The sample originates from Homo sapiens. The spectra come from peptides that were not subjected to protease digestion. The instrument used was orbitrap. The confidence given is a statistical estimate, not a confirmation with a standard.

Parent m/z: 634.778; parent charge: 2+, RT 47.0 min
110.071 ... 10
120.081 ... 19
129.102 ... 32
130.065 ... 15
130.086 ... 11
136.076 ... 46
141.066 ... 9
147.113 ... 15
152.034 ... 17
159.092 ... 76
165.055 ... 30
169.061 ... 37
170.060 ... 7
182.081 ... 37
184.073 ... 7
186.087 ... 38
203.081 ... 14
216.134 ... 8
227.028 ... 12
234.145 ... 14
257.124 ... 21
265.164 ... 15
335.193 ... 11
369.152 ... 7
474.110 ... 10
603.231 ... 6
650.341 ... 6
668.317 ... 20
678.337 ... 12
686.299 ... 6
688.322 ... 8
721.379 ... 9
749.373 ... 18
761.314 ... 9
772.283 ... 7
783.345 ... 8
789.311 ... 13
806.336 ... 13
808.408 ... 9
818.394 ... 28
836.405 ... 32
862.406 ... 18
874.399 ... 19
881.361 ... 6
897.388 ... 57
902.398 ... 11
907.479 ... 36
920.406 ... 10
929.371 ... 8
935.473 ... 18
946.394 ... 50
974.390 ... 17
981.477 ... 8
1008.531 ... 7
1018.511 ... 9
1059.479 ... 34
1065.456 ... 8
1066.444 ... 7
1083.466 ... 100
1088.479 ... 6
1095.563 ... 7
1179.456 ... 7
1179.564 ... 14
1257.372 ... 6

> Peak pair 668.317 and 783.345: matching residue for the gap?
Spacing 115.028 -> aspartate (D), residue mass 115.027.

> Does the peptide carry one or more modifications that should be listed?
No, none to report.

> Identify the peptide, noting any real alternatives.
GQWNDRNCLY
Match probability: 0.99

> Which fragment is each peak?
136.08 → imm Y
159.09 → imm W
169.06 → b2-NH3
182.08 → y1
186.09 → b2
668.32 → y5
783.35 → y6
897.39 → y7
946.39 → a8
974.39 → b8
1065.46 → y8-H2O
1066.44 → y8-NH3
1083.47 → y8
Probably mixed in: RTFSWASVTSK (2+, m/z 635.33): y1 147.11, y2 234.15, y3 335.19, b5 678.34, b6 749.37, b7 836.41, b8 935.47